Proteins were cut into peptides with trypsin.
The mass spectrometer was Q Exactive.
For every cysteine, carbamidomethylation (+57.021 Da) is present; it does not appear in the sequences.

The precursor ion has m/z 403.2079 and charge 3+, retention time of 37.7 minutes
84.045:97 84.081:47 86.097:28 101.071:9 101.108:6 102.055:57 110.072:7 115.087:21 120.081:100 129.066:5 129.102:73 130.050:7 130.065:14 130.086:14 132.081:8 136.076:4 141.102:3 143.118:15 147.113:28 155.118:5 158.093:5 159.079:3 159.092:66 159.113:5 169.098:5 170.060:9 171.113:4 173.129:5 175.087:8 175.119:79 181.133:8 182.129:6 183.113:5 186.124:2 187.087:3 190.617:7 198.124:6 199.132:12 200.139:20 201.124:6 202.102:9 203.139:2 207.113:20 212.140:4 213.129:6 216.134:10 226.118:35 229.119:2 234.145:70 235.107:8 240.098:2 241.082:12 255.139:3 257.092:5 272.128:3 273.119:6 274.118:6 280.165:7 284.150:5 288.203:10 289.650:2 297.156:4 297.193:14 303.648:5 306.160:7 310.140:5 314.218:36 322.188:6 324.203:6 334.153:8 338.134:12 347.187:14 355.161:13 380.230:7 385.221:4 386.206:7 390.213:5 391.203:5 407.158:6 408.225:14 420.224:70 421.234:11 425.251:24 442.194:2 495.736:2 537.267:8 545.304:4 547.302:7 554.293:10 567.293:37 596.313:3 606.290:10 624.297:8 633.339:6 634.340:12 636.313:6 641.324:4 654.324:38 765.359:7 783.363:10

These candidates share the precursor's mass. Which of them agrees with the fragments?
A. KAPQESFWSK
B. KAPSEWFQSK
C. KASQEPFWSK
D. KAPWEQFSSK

Select A (KAPQESFWSK).

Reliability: near certain, 99%
Annotation: immonium E-H2O at 84.05, immonium K-NH3 at 84.08, immonium Q at 101.07, a1+ at 101.11, immonium E at 102.06, immonium F at 120.08, y1-H2O+ at 129.10, y1-NH3+ at 130.09, internal AP-CO at 141.10, y1+ at 147.11, immonium W at 159.09, internal AP at 169.10, b2-H2O+ at 182.13, b2-NH3+ at 183.11, internal PQ-CO at 198.12, b2+ at 200.14, y3-NH3++ at 202.10, internal SF-CO at 207.11, b4++ at 213.13, y2-H2O+ at 216.13, internal PQ at 226.12, y2+ at 234.15, internal SF at 235.11, internal WS at 274.12, b3-NH3+ at 280.17, y4++ at 284.15, internal APQ at 297.16, b3+ at 297.19, internal FW-CO at 306.16, internal FW at 334.15, internal PQE at 355.16, b4-NH3+ at 408.23, y3+ at 420.22, b4+ at 425.25, internal PQES at 442.19, y8-H2O++ at 495.74, b5-NH3+ at 537.27, b5+ at 554.29, y4+ at 567.29, b6-NH3+ at 624.30, y5-H2O+ at 636.31, b6+ at 641.32, y5+ at 654.32, y6-H2O+ at 765.36, y6+ at 783.36